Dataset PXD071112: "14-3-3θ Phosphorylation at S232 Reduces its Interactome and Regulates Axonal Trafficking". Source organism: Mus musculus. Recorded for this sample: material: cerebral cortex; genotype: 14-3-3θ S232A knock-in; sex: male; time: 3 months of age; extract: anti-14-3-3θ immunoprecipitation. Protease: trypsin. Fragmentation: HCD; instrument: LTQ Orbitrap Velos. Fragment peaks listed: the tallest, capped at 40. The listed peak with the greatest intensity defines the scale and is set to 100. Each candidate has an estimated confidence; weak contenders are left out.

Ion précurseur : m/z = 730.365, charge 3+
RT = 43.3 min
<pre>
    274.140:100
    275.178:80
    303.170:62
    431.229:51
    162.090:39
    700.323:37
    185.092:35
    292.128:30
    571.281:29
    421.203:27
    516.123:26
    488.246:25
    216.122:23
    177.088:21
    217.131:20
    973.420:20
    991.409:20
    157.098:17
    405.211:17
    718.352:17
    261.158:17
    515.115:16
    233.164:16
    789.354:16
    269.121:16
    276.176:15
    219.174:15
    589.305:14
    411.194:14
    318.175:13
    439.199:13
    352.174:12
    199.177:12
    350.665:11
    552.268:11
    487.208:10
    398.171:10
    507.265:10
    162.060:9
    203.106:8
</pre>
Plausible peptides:
  [Delta:H(2)C(2)]-IYQGTEADSIFSGFLIFPSA [toss-up]
Precursor neutral mass: 2188.073 Da
Fragment ions:
<pre>
    274.140:100 y3
    275.178:80 a2
    303.170:62 b2
    431.229:51 b3
    162.090:39 ?
    700.323:37 b6-H2O
    185.092:35 PS internal
    292.128:30 YQ internal
    571.281:29 b5-H2O
    421.203:27 y4
    516.123:26 ?
    488.246:25 b4
    216.122:23 ?
    177.088:21 y2
    217.131:20 ?
    973.420:20 b9-H2O
    991.409:20 ?
    157.098:17 PS-CO internal
    405.211:17 IFSG internal
    718.352:17 b6
    261.158:17 IF internal
    515.115:16 ?
    233.164:16 IF-CO internal
    789.354:16 ?
    269.121:16 ?
    276.176:15 ?
    219.174:15 ?
    589.305:14 b5
    411.194:14 ?
    318.175:13 ?
    439.199:13 FSGF internal
    352.174:12 ?
    199.177:12 ?
    350.665:11 ?
    552.268:11 ?
    487.208:10 ?
    398.171:10 ?
    507.265:10 ?
    162.060:9 ?
    203.106:8 ?
</pre>